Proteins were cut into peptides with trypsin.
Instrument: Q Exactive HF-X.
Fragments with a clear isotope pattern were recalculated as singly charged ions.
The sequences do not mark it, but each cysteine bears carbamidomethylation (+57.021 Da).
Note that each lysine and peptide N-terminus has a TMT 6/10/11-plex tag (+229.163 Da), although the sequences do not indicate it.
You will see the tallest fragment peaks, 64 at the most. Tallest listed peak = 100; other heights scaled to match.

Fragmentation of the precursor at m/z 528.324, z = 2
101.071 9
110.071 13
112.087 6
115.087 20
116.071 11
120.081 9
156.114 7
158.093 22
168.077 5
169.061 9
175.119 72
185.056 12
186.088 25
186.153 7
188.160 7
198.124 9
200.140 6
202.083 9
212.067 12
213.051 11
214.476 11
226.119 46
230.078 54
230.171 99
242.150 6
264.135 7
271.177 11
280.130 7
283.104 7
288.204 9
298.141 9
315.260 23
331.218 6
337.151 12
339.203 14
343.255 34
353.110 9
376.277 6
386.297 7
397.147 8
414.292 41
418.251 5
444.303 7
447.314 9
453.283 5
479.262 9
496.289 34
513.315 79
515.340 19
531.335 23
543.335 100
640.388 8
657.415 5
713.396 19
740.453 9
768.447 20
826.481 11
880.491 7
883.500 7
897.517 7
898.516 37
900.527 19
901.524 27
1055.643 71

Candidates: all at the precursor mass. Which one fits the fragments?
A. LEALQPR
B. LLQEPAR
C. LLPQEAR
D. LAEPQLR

Selected: D, LAEPQLR. Matched ions (b and y): 5 for A, 3 for B, 3 for C and 9 for D.

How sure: almost certain, 98%
Peak annotations: [(101.071, "imm(Q)"), (112.087, "imm(R-NH3)"), (158.093, "y1-NH3"), (175.119, "y1"), (198.124, "internal PQ-CO"), (226.119, "internal PQ"), (230.171, "tag ion"), (242.150, "internal QL"), (271.177, "y2-NH3"), (280.130, "internal AEP-H2O"), (288.204, "y2"), (298.141, "internal AEP"), (315.260, "a1"), (339.203, "internal PQL"), (343.255, "b1"), (386.297, "a2"), (414.292, "b2"), (496.289, "y4-NH3"), (513.315, "y4"), (515.340, "a3"), (543.335, "b3"), (640.388, "b4"), (713.396, "y6"), (740.453, "a5"), (768.447, "b5"), (1055.643, "precursor")]